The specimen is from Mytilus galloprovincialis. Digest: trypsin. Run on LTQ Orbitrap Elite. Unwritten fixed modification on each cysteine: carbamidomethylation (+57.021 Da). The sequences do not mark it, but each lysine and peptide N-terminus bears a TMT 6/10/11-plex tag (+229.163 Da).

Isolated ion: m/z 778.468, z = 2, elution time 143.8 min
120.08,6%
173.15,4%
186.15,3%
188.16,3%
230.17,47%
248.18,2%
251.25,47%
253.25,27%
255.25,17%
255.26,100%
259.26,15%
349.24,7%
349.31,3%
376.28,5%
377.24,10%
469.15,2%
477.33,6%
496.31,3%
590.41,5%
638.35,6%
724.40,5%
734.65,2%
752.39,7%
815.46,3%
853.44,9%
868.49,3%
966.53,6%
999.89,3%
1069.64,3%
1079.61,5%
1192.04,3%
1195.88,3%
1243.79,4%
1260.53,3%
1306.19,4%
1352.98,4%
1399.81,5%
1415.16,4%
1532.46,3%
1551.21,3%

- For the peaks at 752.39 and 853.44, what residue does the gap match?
  The spacing of 101.05 matches threonine (T), whose residue mass is 101.05.

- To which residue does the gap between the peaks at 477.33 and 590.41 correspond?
  Between the peaks lies a gap of 113.08, matching leucine or isoleucine (L/I), for which the residue mass is 113.08.

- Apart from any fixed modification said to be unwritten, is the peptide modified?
  No, there is none to report.

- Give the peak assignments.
  y1+ +K	376.28
y2+ +T	477.33
y3+ +L	590.41
b1+ +F	377.24
b3+ +FN	638.35
b4+ +N	752.39
b5+ +T	853.44
b6+ +L	966.53
b7+ +L	1079.61
a1+	349.24
a2+	496.31
a4+	724.40
imm F	120.08
intact tag	230.17

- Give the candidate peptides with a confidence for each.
  FFNNTLLTK
Match confidence: 0.99

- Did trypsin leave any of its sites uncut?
  No site was missed.

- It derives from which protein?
  Nucleosome assembly protein 1-like 1 (MGAL_10B091183, A0A8B6DP77), residues 307 to 315; the same sequence is also encoded elsewhere (other genes: 1).

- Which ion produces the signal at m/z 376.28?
  m/z 376.28 is due to y1+, that is, the last residue (K), charge 1+.

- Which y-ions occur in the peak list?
  y1, y2 and y3.